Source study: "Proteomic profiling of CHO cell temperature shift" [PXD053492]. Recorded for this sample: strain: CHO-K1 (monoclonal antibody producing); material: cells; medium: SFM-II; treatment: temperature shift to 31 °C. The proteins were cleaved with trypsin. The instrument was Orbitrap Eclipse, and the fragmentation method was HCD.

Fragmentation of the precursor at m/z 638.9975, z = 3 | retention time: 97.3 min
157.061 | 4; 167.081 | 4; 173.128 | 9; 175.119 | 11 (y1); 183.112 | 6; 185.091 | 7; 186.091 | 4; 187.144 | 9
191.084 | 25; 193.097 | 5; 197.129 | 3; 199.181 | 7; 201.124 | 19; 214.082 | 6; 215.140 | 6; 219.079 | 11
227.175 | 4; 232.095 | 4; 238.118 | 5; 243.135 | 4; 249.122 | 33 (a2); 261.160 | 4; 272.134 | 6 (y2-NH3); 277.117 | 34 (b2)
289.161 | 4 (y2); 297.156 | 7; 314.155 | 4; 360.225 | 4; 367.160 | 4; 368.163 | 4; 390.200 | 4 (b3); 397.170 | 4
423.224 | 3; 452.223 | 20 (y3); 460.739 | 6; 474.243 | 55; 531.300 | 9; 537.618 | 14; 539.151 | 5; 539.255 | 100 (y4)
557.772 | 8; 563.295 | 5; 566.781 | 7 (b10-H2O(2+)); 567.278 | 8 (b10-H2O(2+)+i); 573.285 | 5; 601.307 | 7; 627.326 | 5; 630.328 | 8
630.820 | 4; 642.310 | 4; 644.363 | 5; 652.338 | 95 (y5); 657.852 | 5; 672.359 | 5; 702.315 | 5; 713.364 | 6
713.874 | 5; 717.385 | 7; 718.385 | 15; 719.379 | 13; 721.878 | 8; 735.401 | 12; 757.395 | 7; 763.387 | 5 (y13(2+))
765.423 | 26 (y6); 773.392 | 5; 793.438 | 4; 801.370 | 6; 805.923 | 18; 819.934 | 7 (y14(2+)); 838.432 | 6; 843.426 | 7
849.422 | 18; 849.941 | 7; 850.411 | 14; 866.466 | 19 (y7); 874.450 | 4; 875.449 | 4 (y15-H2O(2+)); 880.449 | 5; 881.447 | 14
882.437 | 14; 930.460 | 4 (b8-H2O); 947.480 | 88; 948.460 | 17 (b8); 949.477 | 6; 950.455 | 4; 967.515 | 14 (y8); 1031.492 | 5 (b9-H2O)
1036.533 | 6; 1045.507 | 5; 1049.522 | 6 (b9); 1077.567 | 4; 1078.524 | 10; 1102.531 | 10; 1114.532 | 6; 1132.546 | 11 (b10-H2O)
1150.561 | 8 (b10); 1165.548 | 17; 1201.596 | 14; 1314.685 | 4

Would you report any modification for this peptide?
No reportable modification.

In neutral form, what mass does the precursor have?
1913.971 Da, where the mass equals 3 times (m/z − 1.00728).

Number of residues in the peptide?
A total of 16 residues.

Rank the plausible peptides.
FELSKEDVTTLLSYNR
How sure: firm, 99%

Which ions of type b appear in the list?
b2, b3, b8, b9 and b10.